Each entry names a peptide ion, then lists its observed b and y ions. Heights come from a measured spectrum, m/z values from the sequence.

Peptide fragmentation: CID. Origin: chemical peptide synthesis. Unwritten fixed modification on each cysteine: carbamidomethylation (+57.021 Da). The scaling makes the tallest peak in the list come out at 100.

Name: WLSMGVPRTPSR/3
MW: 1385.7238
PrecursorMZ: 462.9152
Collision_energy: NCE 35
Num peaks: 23
175.119 1 y1
180.106 1 y3 2+
262.151 1 y2
300.171 19 b2
357.206 4 y6 2+
359.204 1 y3
387.203 2 b3
406.741 1 y7 2+
435.251 13 y8 2+
500.771 9 y9 2+
518.243 1 b4
544.287 100 y10 2+
563.297 8 b10 2+
575.265 1 b5
600.830 17 y11 2+
606.813 1 b11 2+
616.353 1 y5
674.333 1 b6
713.405 1 y6
771.386 1 b7
812.474 1 y7
927.487 1 b8
1028.535 1 b9

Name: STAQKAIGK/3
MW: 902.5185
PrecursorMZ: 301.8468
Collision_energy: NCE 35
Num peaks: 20
147.113 2 y1
159.113 1 y3 2+
189.087 18 b2
194.631 3 y4 2+
204.134 3 y2
258.642 4 b5 2+
258.679 4 y5 2+
260.124 1 b3
294.161 3 b6 2+
317.218 4 y3
322.708 3 y6 2+
350.703 2 b7 2+
358.227 100 y7 2+
379.214 2 b8 2+
388.183 5 b4
388.255 5 y4
408.751 11 y8 2+
516.278 1 b5
516.350 1 y5
587.315 1 b6

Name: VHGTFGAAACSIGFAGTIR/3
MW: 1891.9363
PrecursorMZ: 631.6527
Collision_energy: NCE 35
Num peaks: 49
195.129 1 y3 2+
198.106 1 b4 2+
237.135 1 b2
259.158 1 y5 2+
288.203 5 y2
294.156 1 b3
300.150 1 b6 2+
332.692 1 y6 2+
361.203 1 y7 2+
371.188 2 b8 2+
389.251 11 y3
395.204 1 b4
406.706 7 b9 2+
417.745 4 y8 2+
446.272 52 y4
461.261 4 y9 2+
486.721 8 b10 2+
517.309 22 y5
530.237 9 b11 2+
541.277 5 y10 2+
542.272 6 b5
576.795 6 y11 2+
586.779 57 b12 2+
599.294 3 b6
612.314 2 y12 2+
615.290 24 b13 2+
664.378 26 y6
670.331 3 b7
676.343 2 y14 2+
688.824 22 b14 2+
721.399 100 y7
724.343 55 b15 2+
741.368 21 b8
752.854 16 b16 2+
800.401 1 y16 2+
803.378 9 b17 2+
812.405 4 b9
828.912 1 y17 2+
834.483 8 y8
859.920 7 b18 2+
897.441 1 y18 2+
921.515 7 y9
972.436 4 b10
1059.468 3 b11
1081.546 2 y10
1152.583 1 y11
1172.552 1 b12
1229.573 1 b13
1351.679 1 y14